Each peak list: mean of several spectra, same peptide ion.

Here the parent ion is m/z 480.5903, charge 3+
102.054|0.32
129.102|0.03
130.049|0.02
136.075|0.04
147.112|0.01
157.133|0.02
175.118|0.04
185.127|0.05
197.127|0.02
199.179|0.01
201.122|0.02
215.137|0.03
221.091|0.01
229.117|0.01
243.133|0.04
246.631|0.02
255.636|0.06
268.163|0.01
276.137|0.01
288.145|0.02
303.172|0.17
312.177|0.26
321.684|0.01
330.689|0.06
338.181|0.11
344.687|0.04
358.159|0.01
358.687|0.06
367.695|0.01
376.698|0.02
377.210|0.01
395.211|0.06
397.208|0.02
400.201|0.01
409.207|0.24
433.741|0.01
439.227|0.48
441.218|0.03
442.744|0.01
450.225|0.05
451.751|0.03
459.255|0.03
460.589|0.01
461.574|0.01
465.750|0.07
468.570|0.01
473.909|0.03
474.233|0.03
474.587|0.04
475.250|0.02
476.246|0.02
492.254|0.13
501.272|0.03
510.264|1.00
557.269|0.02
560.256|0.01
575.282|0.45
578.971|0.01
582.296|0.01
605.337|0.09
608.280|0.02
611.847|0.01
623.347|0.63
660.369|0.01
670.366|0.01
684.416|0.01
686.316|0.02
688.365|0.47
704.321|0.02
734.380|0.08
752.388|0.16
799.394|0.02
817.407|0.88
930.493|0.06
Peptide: KLALDM[Oxidation]EIATYR
ID confidence: firm
Modified residues: oxidation on M6
Chemical formula: C63H106N16O20S
Share of listed intensity explained: 82%
Backbone bonds with an ion: 6 of 11
Residues the ladder does not order: K1-M6
Peaks accounted for:
E immonium	102.054
Y immonium	136.075
internal LA-CO	157.133
y1	175.118
internal LA	185.127
internal LD-CO	201.122
internal EI-CO	215.137
internal LD	229.117
internal EI	243.133
y4-H2O²⁺	246.631
y4²⁺	255.636
y5-H2O²⁺	303.172
y5²⁺	312.177
y2	338.181
b6²⁺	344.687
y6-H2O²⁺	367.695
y6²⁺	376.698
b7-H2O²⁺	400.201
b7²⁺	409.207
y3	439.227
prec-CH4SO³⁺	459.255
b8²⁺	465.750
prec-H2O³⁺	474.587
y4-H2O	492.254
b9²⁺	501.272
y4	510.264
y5-H2O	605.337
y5	623.347
a6	660.369
b6	688.365
y6-H2O	734.380
y6	752.388
b7-H2O	799.394
b7	817.407
b8	930.493

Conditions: The specimen is from Mus musculus. The data were collected using HCD fragmentation.